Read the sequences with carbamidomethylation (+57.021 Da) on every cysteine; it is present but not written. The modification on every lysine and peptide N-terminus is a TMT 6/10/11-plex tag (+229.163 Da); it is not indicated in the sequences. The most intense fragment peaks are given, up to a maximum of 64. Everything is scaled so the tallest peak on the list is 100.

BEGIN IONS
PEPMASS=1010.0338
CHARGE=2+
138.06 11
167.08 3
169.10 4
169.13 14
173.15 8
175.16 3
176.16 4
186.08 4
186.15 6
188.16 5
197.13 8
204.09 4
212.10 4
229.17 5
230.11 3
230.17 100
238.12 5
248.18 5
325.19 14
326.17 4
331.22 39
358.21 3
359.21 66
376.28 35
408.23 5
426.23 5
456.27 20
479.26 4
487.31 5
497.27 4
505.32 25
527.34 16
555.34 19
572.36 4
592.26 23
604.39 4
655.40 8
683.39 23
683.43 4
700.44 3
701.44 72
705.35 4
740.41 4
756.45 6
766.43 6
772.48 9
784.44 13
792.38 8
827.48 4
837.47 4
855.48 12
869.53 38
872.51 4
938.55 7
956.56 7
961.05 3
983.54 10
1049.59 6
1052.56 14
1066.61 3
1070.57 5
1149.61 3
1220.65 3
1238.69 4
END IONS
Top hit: EPVQTAQS[Phospho]PAPVEK
Posterior probability: 99%
Could also be: none
Modifications: phosphorylation on S8; Intensity explained: 82%; Protein's organism: Mus musculus
Assigned peaks: intact tag 230.17, y4 701.44, b1 359.21, a1 331.22, y6 869.53, y1 376.28, y2 505.32, b4 683.39, b2 456.27, b3 555.34, a3 527.34, int. PV-CO 169.13, b8-H3PO4 1052.56, int. PVQ 325.19, b5 784.44, b6 855.48, b7 983.54, y5 772.48, int. PV 197.13, a4 655.40, y7-H3PO4 938.55, b5-H2O 766.43, a5 756.45, int. PVQT 426.23, y2-H2O 487.31, a6 827.48, y3 604.39, b6-H2O 837.47, int. PVQTA 497.27, int. QT-H2O 212.10, y4-H2O 683.43, int. PVE 326.17, y10-H3PO4 1238.69, int. PA 169.10, int. QT 230.11, b9-H3PO4 1149.61, y8-H3PO4 1066.61, b10-H3PO4 1220.65, parent-H3PO4²⁺ 961.05

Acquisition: Organism of origin: Mus musculus. Recorded for this sample: strain: C57BL/6J; material: pancreatic islets.